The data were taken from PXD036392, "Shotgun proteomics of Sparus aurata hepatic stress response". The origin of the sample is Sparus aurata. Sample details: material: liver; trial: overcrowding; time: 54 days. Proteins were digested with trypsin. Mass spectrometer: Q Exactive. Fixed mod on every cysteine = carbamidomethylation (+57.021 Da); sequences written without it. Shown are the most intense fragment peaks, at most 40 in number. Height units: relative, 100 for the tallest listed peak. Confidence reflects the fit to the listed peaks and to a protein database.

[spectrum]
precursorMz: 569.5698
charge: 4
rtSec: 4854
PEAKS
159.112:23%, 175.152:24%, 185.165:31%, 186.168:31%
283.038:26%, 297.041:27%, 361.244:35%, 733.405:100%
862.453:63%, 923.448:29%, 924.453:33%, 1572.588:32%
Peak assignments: 361.244 [y3], 733.405 [y7], 862.453 [y8]
Proposed sequence: KVGGMTKPTTLISVEGDTVTLK
Confidence in the match: weak, 60%
Runners-up: none close
Measured neutral mass: 2274.250 Da